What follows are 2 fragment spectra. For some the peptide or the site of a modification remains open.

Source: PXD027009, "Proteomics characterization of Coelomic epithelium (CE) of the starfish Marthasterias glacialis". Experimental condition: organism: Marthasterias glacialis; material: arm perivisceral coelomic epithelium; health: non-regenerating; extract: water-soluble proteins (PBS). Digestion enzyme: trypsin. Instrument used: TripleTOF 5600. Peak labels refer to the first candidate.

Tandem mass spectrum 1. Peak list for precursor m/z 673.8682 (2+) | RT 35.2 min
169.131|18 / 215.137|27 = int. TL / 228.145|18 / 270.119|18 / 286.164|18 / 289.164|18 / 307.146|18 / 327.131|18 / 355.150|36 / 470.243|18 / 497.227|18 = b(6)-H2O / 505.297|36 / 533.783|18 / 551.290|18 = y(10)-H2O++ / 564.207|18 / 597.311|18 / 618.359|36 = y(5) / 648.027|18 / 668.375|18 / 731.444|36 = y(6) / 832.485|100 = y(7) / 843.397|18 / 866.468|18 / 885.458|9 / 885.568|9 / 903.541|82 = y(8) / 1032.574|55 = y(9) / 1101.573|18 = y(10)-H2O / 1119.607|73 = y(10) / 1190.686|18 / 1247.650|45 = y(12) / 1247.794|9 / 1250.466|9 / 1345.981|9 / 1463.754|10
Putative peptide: VGASEATLLNMLK (99%)
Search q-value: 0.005

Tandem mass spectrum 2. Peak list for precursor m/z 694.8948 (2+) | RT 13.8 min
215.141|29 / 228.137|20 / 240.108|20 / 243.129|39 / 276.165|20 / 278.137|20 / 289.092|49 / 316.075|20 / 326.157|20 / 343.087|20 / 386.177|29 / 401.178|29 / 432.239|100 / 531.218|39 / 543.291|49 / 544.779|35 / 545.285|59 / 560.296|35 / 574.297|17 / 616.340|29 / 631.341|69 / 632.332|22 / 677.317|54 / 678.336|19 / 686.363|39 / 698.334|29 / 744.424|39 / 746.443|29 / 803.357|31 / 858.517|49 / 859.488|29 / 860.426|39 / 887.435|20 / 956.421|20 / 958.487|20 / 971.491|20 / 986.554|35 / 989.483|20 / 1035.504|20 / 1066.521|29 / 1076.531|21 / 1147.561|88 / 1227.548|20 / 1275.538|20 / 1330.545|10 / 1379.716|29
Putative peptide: no confident match